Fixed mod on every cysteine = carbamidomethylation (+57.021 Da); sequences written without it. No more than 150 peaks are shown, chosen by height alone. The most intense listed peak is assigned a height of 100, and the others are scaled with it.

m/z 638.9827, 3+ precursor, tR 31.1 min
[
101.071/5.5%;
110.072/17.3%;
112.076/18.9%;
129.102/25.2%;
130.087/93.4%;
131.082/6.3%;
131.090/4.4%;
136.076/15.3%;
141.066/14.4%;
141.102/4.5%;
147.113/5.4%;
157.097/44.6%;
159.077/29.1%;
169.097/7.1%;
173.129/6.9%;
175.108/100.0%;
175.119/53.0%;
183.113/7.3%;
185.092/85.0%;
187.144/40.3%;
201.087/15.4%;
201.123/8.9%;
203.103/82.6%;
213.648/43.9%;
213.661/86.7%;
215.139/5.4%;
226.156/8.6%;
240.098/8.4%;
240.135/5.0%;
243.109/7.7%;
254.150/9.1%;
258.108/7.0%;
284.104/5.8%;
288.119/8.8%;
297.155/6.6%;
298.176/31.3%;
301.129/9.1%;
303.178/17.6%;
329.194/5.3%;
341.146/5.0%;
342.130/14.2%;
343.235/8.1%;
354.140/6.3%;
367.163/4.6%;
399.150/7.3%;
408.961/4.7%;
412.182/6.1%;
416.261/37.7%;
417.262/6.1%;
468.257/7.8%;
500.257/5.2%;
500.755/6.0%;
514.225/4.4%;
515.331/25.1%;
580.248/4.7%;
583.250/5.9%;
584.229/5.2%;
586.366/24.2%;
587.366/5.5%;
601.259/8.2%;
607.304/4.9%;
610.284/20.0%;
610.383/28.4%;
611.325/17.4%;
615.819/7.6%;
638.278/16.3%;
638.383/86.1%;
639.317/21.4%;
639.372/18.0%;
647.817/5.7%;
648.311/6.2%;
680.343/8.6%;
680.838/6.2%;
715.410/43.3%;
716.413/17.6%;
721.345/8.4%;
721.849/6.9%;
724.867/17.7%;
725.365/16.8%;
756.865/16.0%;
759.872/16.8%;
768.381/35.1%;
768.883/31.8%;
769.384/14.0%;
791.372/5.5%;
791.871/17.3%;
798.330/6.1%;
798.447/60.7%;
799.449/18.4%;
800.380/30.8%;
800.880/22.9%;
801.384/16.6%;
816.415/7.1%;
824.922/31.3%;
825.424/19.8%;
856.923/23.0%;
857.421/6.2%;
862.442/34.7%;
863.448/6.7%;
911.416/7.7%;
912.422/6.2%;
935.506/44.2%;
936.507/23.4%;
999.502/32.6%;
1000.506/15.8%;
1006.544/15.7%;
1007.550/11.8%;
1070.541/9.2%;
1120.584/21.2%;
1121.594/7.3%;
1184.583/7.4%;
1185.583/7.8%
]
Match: TTLSAEQNAHM[Oxidation]EAVLQR (confidence 99%)
Chemical formula: C78H131N25O29S
Calculated mass: 1913.9265 Da
Precursor error: -0.1 ppm
Matched intensity: 64%
Cleavages seen: 14 of 16
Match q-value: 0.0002
Protein match: Putative ribosome-binding factor A, mitochondrial (RBFA, Q8N0V3)
Protein's organism: Homo sapiens
Precursor neutral mass: 1913.926 Da
Identified fragments: 101.071 is imm. Q; 110.072 is imm. H; 131.082 is int. SA-CO; 141.066 is int. SA-H2O; 159.077 is int. SA; 173.129 is int. LS-CO; 175.108 is a2; 175.119 is y1; 183.113 is int. LS-H2O; 185.092 is b2-H2O; 187.144 is int. TL-CO; 201.087 is int. AE; 201.123 is int. LS; 203.103 is b2; 215.139 is int. TL; 240.098 is int. EQ-H2O; 243.109 is int. QN; 258.108 is int. EQ; 288.119 is int. SAE; 298.176 is b3-H2O; 303.178 is y2; 416.261 is y3; 417.262 is y3 M+1; 468.257 is y8-CH4SO 2+; 500.257 is y8 2+; 500.755 is y8 2+ M+1; 515.331 is y4; 586.366 is y5; 587.366 is y5 M+1; 647.817 is y11-H2O 2+; 648.311 is y11-NH3 2+; 715.410 is y6; 716.413 is y6 M+1; 721.345 is y12 2+; 721.849 is y12 2+ M+1; 724.867 is y13-CH4SO 2+; 725.365 is y13-CH4SO 2+ M+1; 756.865 is y13 2+; 768.381 is y14-CH4SO 2+; 768.883 is y14-CH4SO 2+ M+1; 769.384 is y14-CH4SO 2+ M+2; 791.372 is y14-H2O 2+; 791.871 is y14-NH3 2+; 798.447 is y7-CH4SO; 799.449 is y7-CH4SO M+1; 800.380 is y14 2+; 800.880 is y14 2+ M+1; 801.384 is y14 2+ M+2; 824.922 is y15-CH4SO 2+; 825.424 is y15-CH4SO 2+ M+1; 856.923 is y15 2+; 857.421 is y15 2+ M+1; 862.442 is y7; 863.448 is y7 M+1; 935.506 is y8-CH4SO; 936.507 is y8-CH4SO M+1; 999.502 is y8; 1000.506 is y8 M+1; 1006.544 is y9-CH4SO; 1007.550 is y9-CH4SO M+1; 1070.541 is y9; 1120.584 is y10-CH4SO; 1121.594 is y10-CH4SO M+1; 1184.583 is y10; 1185.583 is y10 M+1

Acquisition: Sample conditions: material: SDS-PAGE gel band of immunoprecipitate; treatment: immunoprecipitation with monoclonal antibody; extract: antibody pull-down, in-gel digest. The proteins underwent trypsin digestion. The method of fragmentation was HCD.